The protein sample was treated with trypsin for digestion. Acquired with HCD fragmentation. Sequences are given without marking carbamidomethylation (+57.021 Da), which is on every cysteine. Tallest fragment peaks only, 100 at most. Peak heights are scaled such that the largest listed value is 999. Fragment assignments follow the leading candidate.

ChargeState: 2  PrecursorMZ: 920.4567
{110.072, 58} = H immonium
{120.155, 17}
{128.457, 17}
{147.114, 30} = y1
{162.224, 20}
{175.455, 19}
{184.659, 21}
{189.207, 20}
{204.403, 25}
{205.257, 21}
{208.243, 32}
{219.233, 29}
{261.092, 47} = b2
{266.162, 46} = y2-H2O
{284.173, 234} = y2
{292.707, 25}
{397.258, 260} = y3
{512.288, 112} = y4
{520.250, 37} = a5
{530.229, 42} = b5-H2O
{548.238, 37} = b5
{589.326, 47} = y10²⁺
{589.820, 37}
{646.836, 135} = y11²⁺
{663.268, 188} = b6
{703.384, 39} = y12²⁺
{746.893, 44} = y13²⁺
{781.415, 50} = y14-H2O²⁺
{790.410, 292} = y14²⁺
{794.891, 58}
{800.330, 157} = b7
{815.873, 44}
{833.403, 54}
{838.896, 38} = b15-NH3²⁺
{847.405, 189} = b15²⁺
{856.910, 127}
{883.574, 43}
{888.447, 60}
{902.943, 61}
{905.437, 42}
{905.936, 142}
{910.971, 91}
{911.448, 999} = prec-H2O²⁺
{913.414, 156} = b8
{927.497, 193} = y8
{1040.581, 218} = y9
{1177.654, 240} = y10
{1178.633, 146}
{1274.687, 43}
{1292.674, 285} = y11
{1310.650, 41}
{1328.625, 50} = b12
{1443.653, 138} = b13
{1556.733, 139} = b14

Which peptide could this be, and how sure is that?
MESSIN[+0.9840]HISQTVDIHK (almost certain, 99%)

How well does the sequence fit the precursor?
The deviation from the calculated m/z of 920.4489 is +8.5 ppm.

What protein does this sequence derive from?
Abl interactor 1 (ABI1, Q8IZP0), residues 86 to 101 (not unique: other genes encoding it, 1).

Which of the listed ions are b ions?
b2, b5, b6, b7, b8, b12, b13, b14 and b15.